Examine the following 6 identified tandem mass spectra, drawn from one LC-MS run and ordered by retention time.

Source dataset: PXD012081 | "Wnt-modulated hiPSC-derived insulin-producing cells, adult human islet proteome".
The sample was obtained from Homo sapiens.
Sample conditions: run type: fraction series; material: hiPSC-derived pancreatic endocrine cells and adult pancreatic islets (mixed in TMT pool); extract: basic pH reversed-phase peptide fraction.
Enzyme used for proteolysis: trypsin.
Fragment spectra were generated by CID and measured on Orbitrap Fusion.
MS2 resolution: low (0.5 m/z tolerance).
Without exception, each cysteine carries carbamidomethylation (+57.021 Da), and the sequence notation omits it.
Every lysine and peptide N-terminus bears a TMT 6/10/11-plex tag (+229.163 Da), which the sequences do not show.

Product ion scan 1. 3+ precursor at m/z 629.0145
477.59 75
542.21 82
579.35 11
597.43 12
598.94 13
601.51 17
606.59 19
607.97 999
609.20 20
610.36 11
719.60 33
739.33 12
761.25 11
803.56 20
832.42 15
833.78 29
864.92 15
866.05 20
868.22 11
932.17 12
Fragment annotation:
y7²⁺	477.59
y8²⁺	542.21
y11²⁺	719.60
Candidates:
#1 AM(ox)PEEEPVRGPAK | 0.90
Mods: oxidation on M2 | Precursor mass error: +1.9 ppm | Matched intensity: 13% | Bonds covered: 3 of 12 | Species: Homo sapiens

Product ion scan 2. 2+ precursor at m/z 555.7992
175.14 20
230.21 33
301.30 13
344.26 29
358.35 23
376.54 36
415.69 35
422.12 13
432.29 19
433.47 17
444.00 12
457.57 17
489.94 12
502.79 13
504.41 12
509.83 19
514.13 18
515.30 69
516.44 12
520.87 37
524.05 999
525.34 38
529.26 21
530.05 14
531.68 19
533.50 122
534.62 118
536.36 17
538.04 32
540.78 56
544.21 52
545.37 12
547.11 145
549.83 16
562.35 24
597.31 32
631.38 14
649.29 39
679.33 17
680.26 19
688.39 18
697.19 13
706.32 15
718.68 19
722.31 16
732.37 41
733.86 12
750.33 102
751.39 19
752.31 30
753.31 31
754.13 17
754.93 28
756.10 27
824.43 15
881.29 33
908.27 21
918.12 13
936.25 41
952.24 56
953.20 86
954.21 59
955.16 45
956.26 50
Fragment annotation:
y1	175.14
b4-H2O	544.21
b4-H2O isotope	545.37
b4	562.35
b5	649.29
b6-H2O	732.37
b6	750.33
b6 isotope	751.39
y6	753.31
y6 isotope	754.13
Candidates:
#1 GAGFSTWR | 0.99
Mods: only the fixed ones | Precursor mass error: +1.6 ppm | Matched intensity: 12% | Bonds covered: 5 of 7 | Species: Homo sapiens

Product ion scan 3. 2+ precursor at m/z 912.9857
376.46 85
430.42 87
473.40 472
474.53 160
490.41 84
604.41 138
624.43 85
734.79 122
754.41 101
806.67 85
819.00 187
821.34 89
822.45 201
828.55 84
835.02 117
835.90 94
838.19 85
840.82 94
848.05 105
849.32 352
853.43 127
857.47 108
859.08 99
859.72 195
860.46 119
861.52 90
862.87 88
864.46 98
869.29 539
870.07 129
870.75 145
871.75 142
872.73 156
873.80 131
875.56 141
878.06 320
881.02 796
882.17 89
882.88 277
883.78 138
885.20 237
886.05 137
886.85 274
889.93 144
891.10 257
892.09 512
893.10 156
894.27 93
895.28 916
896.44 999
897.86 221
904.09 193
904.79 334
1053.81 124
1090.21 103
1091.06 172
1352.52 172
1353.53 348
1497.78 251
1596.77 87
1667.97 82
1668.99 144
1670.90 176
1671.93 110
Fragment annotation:
y1	376.46
b2	430.42
y2	473.40
y2 isotope	474.53
b4	604.41
b6	822.45
p-H2O²⁺	904.09
b11	1352.52
Candidates:
#1 VTSSMSSPSMQPK | 0.90
Mods: only the fixed ones | Precursor mass error: +2.3 ppm | Matched intensity: 12% | Bonds covered: 5 of 12 | Species: Homo sapiens

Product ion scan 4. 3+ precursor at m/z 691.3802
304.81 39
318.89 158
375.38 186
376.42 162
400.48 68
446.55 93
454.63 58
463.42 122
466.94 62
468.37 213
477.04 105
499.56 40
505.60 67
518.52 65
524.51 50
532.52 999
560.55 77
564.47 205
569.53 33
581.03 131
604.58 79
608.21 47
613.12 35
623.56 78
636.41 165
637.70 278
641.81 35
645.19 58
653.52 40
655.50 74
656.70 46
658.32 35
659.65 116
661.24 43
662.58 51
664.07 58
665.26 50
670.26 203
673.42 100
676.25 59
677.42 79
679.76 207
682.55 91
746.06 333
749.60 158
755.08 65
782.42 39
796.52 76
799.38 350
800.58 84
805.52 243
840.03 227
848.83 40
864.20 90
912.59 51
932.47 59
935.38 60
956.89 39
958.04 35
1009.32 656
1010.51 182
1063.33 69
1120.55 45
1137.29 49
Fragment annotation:
b4²⁺	318.89
b5²⁺	375.38
b6²⁺	468.37
b7²⁺	532.52
y10²⁺	569.53
b8²⁺	581.03
b4	636.41
b9²⁺	637.70
y11²⁺	662.58
b5	749.60
y7-NH3	782.42
y7	799.38
y8	912.59
y9	1009.32
y9 isotope	1010.51
Candidates:
#1 APTHIWQPLPAQEAQR | 0.90
Mods: only the fixed ones | Precursor mass error: +1.0 ppm | Matched intensity: 46% | Bonds covered: 6 of 15 | Species: Homo sapiens

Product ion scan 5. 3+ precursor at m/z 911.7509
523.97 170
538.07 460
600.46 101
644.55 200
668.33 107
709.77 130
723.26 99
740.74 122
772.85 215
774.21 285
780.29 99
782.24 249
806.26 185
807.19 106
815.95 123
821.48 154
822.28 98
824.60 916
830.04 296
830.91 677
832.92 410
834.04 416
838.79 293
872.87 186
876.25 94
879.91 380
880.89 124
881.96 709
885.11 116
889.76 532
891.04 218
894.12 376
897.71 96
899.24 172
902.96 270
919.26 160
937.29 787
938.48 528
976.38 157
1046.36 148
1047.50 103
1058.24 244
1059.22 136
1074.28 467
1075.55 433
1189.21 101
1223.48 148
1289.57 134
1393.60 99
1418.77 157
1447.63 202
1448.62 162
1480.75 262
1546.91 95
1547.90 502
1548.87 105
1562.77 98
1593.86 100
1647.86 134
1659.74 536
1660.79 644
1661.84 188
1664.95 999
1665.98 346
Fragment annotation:
b7²⁺	538.07
y5	668.33
b4	723.26
b12²⁺ or y13-H2O²⁺	772.85
y6	782.24
b5-H2O	806.26
b5-H2O isotope	807.19
y14²⁺ or b13-NH3²⁺	830.04
b13²⁺	838.79
y15²⁺	899.24
b14-H2O²⁺	902.96
b6-H2O	919.26
b6	937.29
b6 isotope	938.48
b15²⁺	976.38
y8	1058.24
y8 isotope	1059.22
b7	1074.28
y9	1189.21
b19²⁺	1223.48
y12	1447.63
y12 isotope	1448.62
y14	1659.74
y14 isotope	1660.79
Candidates:
#1 GSYWTLHPDSGNMFENGCYLR | 0.99
Mods: only the fixed ones | Precursor mass error: -0.2 ppm | Matched intensity: 39% | Bonds covered: 9 of 20 | Species: Homo sapiens

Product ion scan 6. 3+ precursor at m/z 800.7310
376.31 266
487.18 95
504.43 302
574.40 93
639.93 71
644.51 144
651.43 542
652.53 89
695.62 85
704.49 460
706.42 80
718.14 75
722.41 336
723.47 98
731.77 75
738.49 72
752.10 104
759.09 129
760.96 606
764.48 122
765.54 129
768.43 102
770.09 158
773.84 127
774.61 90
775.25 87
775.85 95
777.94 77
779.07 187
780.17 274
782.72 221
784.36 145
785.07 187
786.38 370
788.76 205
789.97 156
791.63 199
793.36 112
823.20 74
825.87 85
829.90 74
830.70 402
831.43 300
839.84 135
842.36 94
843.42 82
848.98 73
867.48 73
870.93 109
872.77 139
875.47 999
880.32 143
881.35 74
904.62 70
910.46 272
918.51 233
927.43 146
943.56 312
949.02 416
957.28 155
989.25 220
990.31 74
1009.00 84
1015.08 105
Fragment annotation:
y1	376.31
y2	504.43
b9²⁺	639.93
y3	651.43
y3 isotope	652.53
b10²⁺ or y4-H2O	704.49
y10²⁺	706.42
y4	722.41
y4 isotope	723.47
b11²⁺	760.96
y5	793.36
b13²⁺	839.84
b14²⁺	875.47
b6	918.51
b15²⁺	949.02
Candidates:
#1 M(ox)CGPNLACEELSAAFQK | 0.99
Mods: oxidation on M1 | Precursor mass error: +0.9 ppm | Matched intensity: 41% | Bonds covered: 9 of 16 | Species: Homo sapiens